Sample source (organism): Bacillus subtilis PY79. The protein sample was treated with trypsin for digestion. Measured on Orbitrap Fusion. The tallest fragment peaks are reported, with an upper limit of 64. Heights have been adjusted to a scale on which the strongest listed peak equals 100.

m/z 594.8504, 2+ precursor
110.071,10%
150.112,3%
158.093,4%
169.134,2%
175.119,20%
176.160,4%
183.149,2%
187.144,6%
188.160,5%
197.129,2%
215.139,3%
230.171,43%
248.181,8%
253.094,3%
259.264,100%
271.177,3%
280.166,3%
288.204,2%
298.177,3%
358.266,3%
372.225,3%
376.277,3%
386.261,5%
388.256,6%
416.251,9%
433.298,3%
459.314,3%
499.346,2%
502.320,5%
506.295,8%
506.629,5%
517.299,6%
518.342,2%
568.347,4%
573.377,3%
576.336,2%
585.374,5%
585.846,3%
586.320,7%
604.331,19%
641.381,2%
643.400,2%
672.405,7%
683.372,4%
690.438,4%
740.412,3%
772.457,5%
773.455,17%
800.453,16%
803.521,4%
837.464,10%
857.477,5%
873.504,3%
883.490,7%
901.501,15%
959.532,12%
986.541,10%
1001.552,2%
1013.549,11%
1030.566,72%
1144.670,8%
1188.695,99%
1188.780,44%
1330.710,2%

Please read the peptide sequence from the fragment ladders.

Precursor neutral mass is 1187.686 Da (m/z 594.8504, charge state 2+).

Series: y; read from: C-terminus; start: water plus a proton (19.018):
y1 175.119: +156.101 = R
y2 288.204: +113.085 = L/I
y ion 585.374: +297.170 = a gap of unknown composition
y ion 672.405: +87.031 = S
y ion 773.455: +101.050 = T
From the final y ion to the whole peptide (MH+): 415.24 = W with the terminal +229.16

Beginning at a proton (1.007), read the b ions from the N-terminus:
b1 416.251: +415.244 = W with the terminal +229.16
b2 517.299: +101.048 = T
b3 604.331: +87.032 = S
b5 800.453: +196.122 = a gap that may be P + V (this step gives no order)
b6 901.501: +101.048 = T
Last b ion to MH+ minus water: 269.18 = a gap that may be L/I + R (this step gives no order)

Result: (tmt)-WTS<gap 196.122>TLR, incomplete where a mass is shown. Leu and Ile weigh the same, so both are written L.

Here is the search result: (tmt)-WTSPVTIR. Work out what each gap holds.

196.122: PV, 196.121 by calculation
The whole peptide comes to 1187.687 Da, against 1187.686 measured.

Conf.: 0.99
Peak labels: 158.09 y1-NH3, 175.12 y1, 230.17 tag ion, 271.18 y2-NH3, 280.17 PVT-H2O internal, 288.20 y2, 298.18 PVT internal, 372.23 y3-NH3, 388.26 a1, 416.25 b1, 517.30 b2, 568.35 y5-NH3, 576.34 a3, 585.37 y5, 585.85 precursor-H2O^2+, 586.32 b3-H2O, 604.33 b3, 672.41 y6, 683.37 b4-H2O, 772.46 a5, 773.46 y7, 800.45 b5, 873.50 a6, 883.49 b6-H2O, 901.50 b6, 1188.70 precursor